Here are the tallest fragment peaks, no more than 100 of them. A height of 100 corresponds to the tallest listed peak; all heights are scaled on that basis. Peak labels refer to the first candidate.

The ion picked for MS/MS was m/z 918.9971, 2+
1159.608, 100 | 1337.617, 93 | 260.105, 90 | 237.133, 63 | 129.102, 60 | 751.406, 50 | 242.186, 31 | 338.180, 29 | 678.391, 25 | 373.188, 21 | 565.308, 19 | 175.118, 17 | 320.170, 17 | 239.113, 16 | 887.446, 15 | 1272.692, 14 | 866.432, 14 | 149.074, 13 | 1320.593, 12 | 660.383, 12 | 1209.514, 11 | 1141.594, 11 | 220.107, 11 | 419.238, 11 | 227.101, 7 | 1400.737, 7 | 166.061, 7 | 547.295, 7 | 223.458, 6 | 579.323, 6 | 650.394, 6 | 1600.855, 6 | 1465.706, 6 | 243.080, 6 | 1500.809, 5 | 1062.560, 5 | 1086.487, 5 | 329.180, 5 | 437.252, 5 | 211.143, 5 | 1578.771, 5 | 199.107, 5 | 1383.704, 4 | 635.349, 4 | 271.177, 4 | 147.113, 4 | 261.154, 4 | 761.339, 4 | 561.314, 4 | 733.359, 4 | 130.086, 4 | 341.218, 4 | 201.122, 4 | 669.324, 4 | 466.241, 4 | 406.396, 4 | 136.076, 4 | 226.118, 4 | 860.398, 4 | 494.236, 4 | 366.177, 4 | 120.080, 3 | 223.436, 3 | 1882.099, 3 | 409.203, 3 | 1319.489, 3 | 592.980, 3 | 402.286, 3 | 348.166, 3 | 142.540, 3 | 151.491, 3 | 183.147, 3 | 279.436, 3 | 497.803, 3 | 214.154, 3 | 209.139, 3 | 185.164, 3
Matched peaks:
120.080	Imm-F
175.118	y_1
183.147	internal LP-CO
201.122	internal TV
209.139	a_2
211.143	internal LP
237.133	b_2
239.113	internal HT
271.177	y_2-NH3
320.170	b_3-H2O
329.180	internal TVQ
338.180	b_3
341.218	internal VQL
419.238	b_4-H2O
437.252	b_4
466.241	internal HTVQ
547.295	b_5-H2O
565.308	b_5
650.394	a_6
660.383	b_6-H2O
678.391	b_6
751.406	y_7
866.432	y_8
1062.560	y_10
1141.594	y_11-H2O
1159.608	y_11
1272.692	y_12
1383.704	y_13-NH3
1400.737	y_13
1600.855	y_15
Peptide matches: {"VHTVQLPPVN(+0.98)SASFALR": "very strong"}
Intensity explained: 48%
Bonds covered: 9 of 16
From protein: Scm polycomb group protein like 2 (Scml2, B1AVB3)
Residues the ladder does not order: V1-H2, P8-V9, S11-L16

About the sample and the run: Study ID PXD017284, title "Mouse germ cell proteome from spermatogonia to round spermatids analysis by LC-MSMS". Sample organism: Mus musculus. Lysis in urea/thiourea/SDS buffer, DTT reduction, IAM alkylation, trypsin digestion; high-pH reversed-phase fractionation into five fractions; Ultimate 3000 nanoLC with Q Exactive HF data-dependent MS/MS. The sample: material: male germ cells; fraction: fraction 4. Proteins were proteolysed with trypsin. The measurements used Q Exactive HF as the mass spectrometer and HCD for fragmentation.